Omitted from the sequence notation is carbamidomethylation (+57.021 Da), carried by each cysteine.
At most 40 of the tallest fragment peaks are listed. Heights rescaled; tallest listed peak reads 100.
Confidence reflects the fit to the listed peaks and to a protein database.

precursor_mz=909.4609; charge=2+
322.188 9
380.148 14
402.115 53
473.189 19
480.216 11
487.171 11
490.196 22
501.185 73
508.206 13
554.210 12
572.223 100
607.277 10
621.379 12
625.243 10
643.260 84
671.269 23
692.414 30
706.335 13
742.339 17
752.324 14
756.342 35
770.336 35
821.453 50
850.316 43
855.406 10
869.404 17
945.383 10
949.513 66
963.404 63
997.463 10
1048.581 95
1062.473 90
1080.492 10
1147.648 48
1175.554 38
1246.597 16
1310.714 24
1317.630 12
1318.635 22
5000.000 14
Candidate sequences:
- GAYSEYVVQEASLVFR 85%
- GSFSEYVVQEASLVFR 15%
Different peptides fit this precursor.
Mods: none; Elemental formula: C83H124N20O26; Matched intensity: 40%; Backbone bonds with an ion: 8 of 15; Order not shown by the fragments: G1-E5, S12-V14, F15-R16
Peak assignments under the best match: [(322.188, "y2"), (380.148, "int YSE"), (490.196, "b5-H2O"), (508.206, "b5"), (621.379, "y5"), (671.269, "b6"), (692.414, "y6"), (742.339, "a7"), (752.324, "b7-H2O"), (770.336, "b7"), (821.453, "y7"), (869.404, "b8"), (949.513, "y8"), (997.463, "b9"), (1048.581, "y9"), (1147.648, "y10"), (1310.714, "y11")]

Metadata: Origin (species): Adineta vaga. Conditions of this sample: material: whole animal soluble protein extract. Digest: trypsin. Instrument | timsTOF Pro.